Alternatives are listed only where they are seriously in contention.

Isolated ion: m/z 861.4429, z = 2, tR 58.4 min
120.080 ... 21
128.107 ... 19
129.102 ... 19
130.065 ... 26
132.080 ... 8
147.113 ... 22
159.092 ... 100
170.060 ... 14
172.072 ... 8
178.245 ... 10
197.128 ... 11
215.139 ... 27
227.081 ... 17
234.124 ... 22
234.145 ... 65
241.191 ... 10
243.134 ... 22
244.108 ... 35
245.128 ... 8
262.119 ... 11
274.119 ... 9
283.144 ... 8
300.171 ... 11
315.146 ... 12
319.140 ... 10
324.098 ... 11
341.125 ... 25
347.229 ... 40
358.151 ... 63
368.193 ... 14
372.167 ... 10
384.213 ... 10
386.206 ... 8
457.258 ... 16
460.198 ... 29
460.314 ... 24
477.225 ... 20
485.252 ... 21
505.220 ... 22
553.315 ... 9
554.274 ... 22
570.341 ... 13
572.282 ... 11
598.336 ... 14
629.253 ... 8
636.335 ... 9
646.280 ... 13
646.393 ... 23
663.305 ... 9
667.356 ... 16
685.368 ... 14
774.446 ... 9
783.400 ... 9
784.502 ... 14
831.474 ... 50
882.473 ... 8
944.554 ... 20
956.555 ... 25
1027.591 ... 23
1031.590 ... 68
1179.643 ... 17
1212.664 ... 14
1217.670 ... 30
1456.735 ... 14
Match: WGNFWSLGGAWIISK
Confidence: low
Alternatives: WGNFWSLGGAWLISK (low)
Leucine and isoleucine cannot be told apart here.
Observed mass: 1720.871 Da
Fragment ions (first sequence): imm(F) 120.080, y(1)-H2O 129.102, y(1) 147.113, imm(W) 159.092, int(GN) 172.072, int(NF-CO) 234.124, y(2) 234.145, b(2) 244.108, int(NF) 262.119, int(WS) 274.119, int(WI) 300.171, int(GAW) 315.146, int(GNF) 319.140, b(3)-NH3 341.125, y(3) 347.229, b(3) 358.151, int(GGAW) 372.167, y(4) 460.314, a(4) 477.225, b(4) 505.220, y(5) 646.393, y(7) 774.446, y(8) 831.474, y(9) 944.554, y(10) 1031.590, y(11) 1217.670
Another precursor seems to contribute: ELISTPISVFFNIDK, 2+, precursor 861.97. Ions: b(2) 243.134, y(5) 636.335, y(6) 783.400, y(7) 882.473, y(10) 1179.643

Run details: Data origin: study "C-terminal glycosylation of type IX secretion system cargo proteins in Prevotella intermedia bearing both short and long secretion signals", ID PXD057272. Organism: Prevotella intermedia ATCC 25611 = DSM 20706. Sample conditions: strain: ATCC 25611; medium: brain-heart infusion and tryptic soy broth with hemin, vitamin K and cysteine; time: 24 h growth. Protease: trypsin. Instrument of acquisition: Orbitrap Fusion Lumos.